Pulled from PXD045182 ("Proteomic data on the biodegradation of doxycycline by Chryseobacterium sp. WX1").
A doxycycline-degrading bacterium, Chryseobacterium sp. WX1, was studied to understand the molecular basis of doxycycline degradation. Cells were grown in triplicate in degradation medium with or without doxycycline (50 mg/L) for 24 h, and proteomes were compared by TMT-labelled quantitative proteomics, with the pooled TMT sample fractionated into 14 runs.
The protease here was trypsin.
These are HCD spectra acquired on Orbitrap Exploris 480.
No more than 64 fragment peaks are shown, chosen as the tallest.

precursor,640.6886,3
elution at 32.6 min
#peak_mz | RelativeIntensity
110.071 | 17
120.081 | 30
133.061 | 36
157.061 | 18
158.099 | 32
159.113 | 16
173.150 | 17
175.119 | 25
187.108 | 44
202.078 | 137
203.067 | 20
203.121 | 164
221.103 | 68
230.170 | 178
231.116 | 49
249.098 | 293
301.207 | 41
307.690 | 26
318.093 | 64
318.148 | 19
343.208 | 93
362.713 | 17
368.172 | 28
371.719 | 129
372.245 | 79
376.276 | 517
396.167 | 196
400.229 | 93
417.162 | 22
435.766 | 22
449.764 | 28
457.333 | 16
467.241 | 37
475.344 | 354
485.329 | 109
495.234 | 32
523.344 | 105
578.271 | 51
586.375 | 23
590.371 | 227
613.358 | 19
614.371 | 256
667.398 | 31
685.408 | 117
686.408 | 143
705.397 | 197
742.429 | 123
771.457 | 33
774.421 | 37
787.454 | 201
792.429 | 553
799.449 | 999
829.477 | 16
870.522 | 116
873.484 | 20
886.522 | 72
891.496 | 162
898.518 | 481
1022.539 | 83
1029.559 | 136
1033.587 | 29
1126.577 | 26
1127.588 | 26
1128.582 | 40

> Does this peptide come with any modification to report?
Yes. What should be reported: a TMT 6/10/11-plex tag on the N-terminus and a TMT 6/10/11-plex tag on K15.

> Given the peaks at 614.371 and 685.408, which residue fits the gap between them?
The residue mass of alanine (A) is 71.037, which matches the gap of 71.037.

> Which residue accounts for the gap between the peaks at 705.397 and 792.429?
The gap comes to 87.032. The residue that fits is serine (S), residue mass 87.032.

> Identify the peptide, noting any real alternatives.
[TMT6plex]-AALEAGGVMVSDDVK[TMT6plex] (0.99)

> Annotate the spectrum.
- y1, 376.276
- y2, 475.344
- y3, 590.371
- y4, 705.397
- y5, 792.429
- y6, 891.496
- y7, 1022.539
- b1, 301.207
- b2, 372.245
- b3, 485.329
- b4, 614.371
- b5, 685.408
- b6, 742.429
- b7, 799.449
- b8, 898.518
- b9, 1029.559
- y5-H2O, 774.421
- y6-H2O, 873.484
- b5-H2O, 667.398
- a3, 457.333
- a4, 586.375
- a7, 771.457
- a8, 870.522
- internal VS-CO, 159.113
- internal VS, 187.108
- internal SD, 203.067
- internal VM-CO, 203.121
- internal VM, 231.116
- internal SDD, 318.093
- internal MVS, 318.148
- internal VSDD, 417.162
- tag ion, 230.170

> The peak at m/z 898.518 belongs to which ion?
That's b8 at m/z 898.518, in other words the first 8 residues (AALEAGGV), charge 1+.